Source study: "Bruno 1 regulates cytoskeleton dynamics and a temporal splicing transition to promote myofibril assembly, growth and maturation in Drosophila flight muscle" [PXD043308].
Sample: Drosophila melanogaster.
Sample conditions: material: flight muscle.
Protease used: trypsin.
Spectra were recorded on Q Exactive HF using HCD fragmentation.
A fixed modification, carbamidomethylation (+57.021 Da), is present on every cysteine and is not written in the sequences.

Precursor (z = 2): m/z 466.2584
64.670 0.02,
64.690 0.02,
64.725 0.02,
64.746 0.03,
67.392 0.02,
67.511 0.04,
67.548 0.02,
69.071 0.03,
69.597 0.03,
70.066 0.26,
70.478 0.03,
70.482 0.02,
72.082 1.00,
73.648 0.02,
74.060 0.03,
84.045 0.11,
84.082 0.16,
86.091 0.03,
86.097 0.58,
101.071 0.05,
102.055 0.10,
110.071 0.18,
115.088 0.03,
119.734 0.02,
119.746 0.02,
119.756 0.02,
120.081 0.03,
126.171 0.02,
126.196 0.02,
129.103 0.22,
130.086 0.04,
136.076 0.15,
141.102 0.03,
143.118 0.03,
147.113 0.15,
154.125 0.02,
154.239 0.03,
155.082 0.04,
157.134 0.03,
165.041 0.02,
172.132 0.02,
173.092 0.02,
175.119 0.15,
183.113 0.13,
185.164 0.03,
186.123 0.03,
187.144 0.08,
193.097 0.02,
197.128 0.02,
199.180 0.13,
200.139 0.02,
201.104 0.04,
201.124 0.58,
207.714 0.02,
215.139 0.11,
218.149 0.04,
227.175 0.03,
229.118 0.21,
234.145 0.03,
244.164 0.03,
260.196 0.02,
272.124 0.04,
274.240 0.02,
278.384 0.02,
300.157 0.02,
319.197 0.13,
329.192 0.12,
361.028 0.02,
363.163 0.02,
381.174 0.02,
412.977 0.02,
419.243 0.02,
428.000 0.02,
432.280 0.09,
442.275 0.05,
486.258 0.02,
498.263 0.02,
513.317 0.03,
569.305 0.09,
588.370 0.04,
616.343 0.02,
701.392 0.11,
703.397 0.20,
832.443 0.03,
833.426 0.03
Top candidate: VEDGVLTAK (prob. 99%)
Chemical formula: C40H70N10O15
Calculated monoisotopic mass: 930.5022 Da
Error: +0.0 ppm
Matched intensity: 60%
Bonds covered: 7 of 8
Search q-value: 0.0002
From protein: AT13969p (PIG-F, Q8MTV3)
Residues: 73-81
Observed mass: 930.502 Da
Labelled peaks: y1 at 147.113; y2 at 218.149; y3 at 319.197; y4 at 432.280; y6 at 588.370; y7 at 703.397; y8 at 832.443; b2 at 229.118; y1-H2O at 129.103; y1-NH3 at 130.086; y2-H2O at 200.139; a2 at 201.124; internal TA-H2O at 155.082; internal TA at 173.092; internal LT-CO at 187.144; internal LT-H2O at 197.128; internal LT at 215.139; internal DGV at 272.124; imm V at 72.082; imm T at 74.060; imm E-H2O at 84.045; imm K-NH3 at 84.082; imm L/I at 86.097; imm E at 102.055